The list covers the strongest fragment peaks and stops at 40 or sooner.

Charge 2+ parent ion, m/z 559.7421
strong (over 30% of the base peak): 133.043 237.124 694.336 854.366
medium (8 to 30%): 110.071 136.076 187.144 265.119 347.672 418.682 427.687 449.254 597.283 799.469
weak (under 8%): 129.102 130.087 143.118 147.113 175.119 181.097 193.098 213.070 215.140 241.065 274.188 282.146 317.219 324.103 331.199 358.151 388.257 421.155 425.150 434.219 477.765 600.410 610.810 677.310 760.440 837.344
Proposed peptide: TYC(cam)PYC(cam)VR
Assignment confidence: secure, 99%
Other possibilities: none found
Modifications: carbamidomethylation on C3 and carbamidomethylation on C6; Chemical formula: C48H71N13O14S2; Monoisotopic mass: 1117.4685 Da; Explained intensity: 77%; Bond coverage: 6 of 7; Taxon: Arabidopsis thaliana; Measured neutral mass: 1117.470 Da; Order not fixed by the main ion series: T1-Y2
Peaks accounted for: 694.34 = y5 | 237.12 = a2 | 854.37 = y6 | 133.04 = C(cam) immonium | 427.69 = y6++ | 265.12 = b2 | 597.28 = y4 | 136.08 = Y immonium | 347.67 = y5++ | 175.12 = y1 | 434.22 = y3 | 421.16 = internal YC(cam)P | 425.15 = b3 | 677.31 = y5-NH3 | 837.34 = y6-NH3 | 274.19 = y2 | 324.10 = internal YC(cam)

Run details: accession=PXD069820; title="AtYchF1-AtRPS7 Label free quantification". The specimen is from Arabidopsis thaliana. Experimental condition: material: whole seedlings; time: 11 days old. Cleavage enzyme: trypsin. Peptides were fragmented with HCD and the spectra were recorded on Orbitrap Fusion Lumos.